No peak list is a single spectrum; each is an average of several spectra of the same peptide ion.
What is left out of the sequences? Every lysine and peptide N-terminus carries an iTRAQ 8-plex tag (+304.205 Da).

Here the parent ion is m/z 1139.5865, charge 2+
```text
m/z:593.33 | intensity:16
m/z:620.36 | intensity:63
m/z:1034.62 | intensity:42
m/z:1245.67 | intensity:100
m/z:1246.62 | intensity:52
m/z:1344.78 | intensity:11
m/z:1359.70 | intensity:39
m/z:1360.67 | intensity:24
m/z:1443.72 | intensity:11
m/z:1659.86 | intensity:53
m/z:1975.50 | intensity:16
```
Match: AEDWLNPDVVLEAFEAR
Assignment confidence: strong
Modifications: only the fixed ones | Formula: C96[13C]7H156N25[15N]O32 | Theoretical neutral mass: 2277.1584 Da | Bond coverage: 6 of 16 | Protein match: Peroxisomal acyl-coenzyme A oxidase 1 (ACX1, O65202) | Location: 474-490 | Taxon: Arabidopsis thaliana | Order not shown by the fragments: A1-D3, W4-L5, P7-V9, L11-E12, A13-R17
Ion assignments:
- 593.33: y(5)
- 620.36: b(3)
- 1245.67: y(11)
- 1246.62: y(11) isotope
- 1344.78: b(9)
- 1359.70: y(12)
- 1360.67: y(12) isotope
- 1443.72: b(10)

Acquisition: Sample source (organism): Arabidopsis thaliana. Note that fragmentation was by CID. Expect fragment mass errors of up to 0.5 m/z.